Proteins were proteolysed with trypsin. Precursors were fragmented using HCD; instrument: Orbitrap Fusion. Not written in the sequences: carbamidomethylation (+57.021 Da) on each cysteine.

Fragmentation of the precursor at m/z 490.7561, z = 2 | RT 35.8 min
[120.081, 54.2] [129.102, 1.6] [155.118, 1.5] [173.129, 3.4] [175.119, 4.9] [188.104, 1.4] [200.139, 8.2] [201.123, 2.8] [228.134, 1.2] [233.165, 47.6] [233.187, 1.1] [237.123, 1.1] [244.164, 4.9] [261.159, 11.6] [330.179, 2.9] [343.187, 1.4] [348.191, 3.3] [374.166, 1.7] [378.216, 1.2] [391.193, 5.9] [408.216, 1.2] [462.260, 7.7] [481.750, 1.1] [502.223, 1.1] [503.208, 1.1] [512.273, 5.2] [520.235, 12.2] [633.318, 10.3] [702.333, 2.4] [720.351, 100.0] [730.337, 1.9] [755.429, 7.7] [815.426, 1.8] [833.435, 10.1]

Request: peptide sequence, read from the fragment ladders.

Precursor m/z = 490.7561, charge = 2+, neutral mass = 979.498 Da.

y ions read from the C-terminal end; the starting point is water plus a proton (19.018):
y1 175.119: +156.101 = R
y3 391.193: +216.074 = a gap, perhaps D + T, or E + S
y4 520.235: +129.042 = E
y5 633.318: +113.083 = L/I
y6 720.351: +87.033 = S
y7 833.435: +113.084 = L/I
Taking the last y ion from MH+ leaves 147.07 = F

b series | from N-terminus | start H+ (1.007):
b2 261.159: +260.152 = a gap, perhaps F + L/I
b3 348.191: +87.032 = S

Sequence with mass gaps: FLSLE[216.074]R. L is written for L/I.

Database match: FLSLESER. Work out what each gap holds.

- SE: calculated 216.075, observed 216.074
Peptide mass: 979.497 Da (calculated).

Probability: 99%
Interpreted peaks: 720.351 -> y6; 120.081 -> imm(F); 233.165 -> a2; 520.235 -> y4; 261.159 -> b2; 633.318 -> y5; 833.435 -> y7; 391.193 -> y3; 175.119 -> y1; 173.129 -> int(LS-CO); 348.191 -> b3; 330.179 -> b3-H2O; 201.123 -> int(LS); 815.426 -> y7-H2O; 374.166 -> y3-NH3; 408.216 -> y7-H2O^2; 481.750 -> p-H2O^2; 503.208 -> y4-NH3; 502.223 -> y4-H2O